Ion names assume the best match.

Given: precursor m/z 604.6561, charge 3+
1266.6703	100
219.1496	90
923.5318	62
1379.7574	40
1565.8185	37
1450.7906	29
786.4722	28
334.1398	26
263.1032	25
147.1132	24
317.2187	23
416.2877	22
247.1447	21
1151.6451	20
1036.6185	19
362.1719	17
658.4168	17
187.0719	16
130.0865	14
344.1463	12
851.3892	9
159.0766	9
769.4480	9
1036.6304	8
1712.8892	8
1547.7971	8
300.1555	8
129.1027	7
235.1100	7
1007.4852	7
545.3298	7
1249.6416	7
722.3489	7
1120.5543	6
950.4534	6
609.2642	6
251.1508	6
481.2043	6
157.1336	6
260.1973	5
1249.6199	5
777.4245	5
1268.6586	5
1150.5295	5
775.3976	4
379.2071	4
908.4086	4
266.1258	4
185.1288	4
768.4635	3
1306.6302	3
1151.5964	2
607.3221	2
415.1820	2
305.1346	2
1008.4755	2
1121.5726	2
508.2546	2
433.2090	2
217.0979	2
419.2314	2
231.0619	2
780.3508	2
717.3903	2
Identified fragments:
- 147.1132: y1 +K
- 260.1973: y2 +I
- 317.2187: y3 +G
- 416.2877: y4 +V
- 545.3298: y5 +E
- 658.4168: y6 +L
- 786.4722: y7 +Q
- 923.5318: y8 +H
- 1036.6185: y9 +I
- 1151.6451: y10 +D
- 1266.6703: y11 +N[+0.9840]
- 1379.7574: y12 +L
- 1450.7906: y13 +A
- 1565.8185: y14 +D
- 1712.8892: y15 +F
- 247.1447: b2 +VF
- 362.1719: b3 +D
- 433.2090: b4 +A
- 129.1027: y1-H2O
- 130.0865: y1-NH3
- 768.4635: y7-H2O
- 769.4480: y7-NH3
- 1249.6416: y11-NH3
- 717.3903: y13-NH3++
- 1547.7971: y14-H2O
- 1008.4755: b9-H2O
- 1249.6199: b11-H2O
- 219.1496: a2
- 157.1336: internal AL-CO
- 159.0766: internal DA-CO
- 185.1288: internal AL
- 187.0719: internal DA
- 231.0619: internal N[+0.9840]D
- 235.1100: internal FD-CO
- 251.1508: internal IH
- 263.1032: internal FD
- 266.1258: internal HQ
- 300.1555: internal DAL
- 334.1398: internal FDA
- 344.1463: internal LN[+0.9840]D
- 379.2071: internal IHQ
- 415.1820: internal DALN[+0.9840]
- 481.2043: internal N[+0.9840]DIH
- 508.2546: internal HQLE
Top hit: VFDALN[+0.9840]DIHQLEVGIK 0.99
Mods: deamidation on N6
Formula: C82H130N20O26
Bonds covered: 15 of 15
Residues the ladder does not order: none

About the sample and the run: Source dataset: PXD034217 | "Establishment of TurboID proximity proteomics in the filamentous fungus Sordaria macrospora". Biological source: Sordaria macrospora. The sample: material: mycelium; medium: Sordaria Westergaard's medium with 50 nM biotin and 40 mg/L arginine; time: 4 days growth; treatment: biotin boost 10 µM, 30 min; extract: biotin affinity purification (Strep-Tactin). Digestion was done with trypsin. MS instrument: Q Exactive HF. These are deconvoluted peaks, so an ion of higher charge, the precursor included, can appear at its 1+ m/z.